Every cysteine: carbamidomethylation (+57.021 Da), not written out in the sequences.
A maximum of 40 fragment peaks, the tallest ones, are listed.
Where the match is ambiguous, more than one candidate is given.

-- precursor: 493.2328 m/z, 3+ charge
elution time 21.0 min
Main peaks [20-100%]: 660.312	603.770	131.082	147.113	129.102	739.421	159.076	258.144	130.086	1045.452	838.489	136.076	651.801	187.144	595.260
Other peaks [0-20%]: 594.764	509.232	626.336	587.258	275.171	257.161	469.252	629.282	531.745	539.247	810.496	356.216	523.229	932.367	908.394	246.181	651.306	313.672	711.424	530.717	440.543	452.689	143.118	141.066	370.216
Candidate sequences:
1. GTLEREYCGHQK: high, 99%
Elemental formula: C61H96N20O21S | Calculated mass: 1476.6780 Da | Precursor mass error: -0.9 ppm | Backbone bonds with an ion: 7 of 11 | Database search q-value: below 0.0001
Annotation: 147.11 y1 +K, 275.17 y2 +Q, 469.25 y4 +GH, 629.28 y5 +C, 539.25 y8^2+ +REY, 603.77 y9^2+ +E, 660.31 y10^2+ +L, 440.54 y10^3+, 159.08 b2 +GT, 129.10 y1-H2O, 130.09 y1-NH3, 257.16 y2-H2O, 258.14 y2-NH3, 452.69 y7-NH3^2+, 594.76 y9-H2O^2+, 595.26 y9-NH3^2+, 651.31 y10-H2O^2+, 651.80 y10-NH3^2+, 141.07 b2-H2O, 131.08 a2, 136.08 imm. Y

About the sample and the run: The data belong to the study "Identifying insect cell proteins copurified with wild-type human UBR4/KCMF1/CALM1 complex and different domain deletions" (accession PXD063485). The sample is from Trichoplusia ni. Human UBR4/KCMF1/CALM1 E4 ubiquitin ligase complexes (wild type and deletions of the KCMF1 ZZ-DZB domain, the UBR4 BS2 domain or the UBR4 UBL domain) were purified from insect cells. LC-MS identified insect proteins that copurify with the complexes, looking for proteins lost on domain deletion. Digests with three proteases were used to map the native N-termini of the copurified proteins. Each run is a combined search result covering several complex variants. Conditions of this sample: strain: High Five cells; material: purified recombinant human UBR4/KCMF1/CALM1 complex with copurified insect proteins; extract: HisTrap affinity and size-exclusion purification. The protein sample was treated with trypsin for digestion. The instrument was Orbitrap Exploris 480, and the fragmentation method was HCD.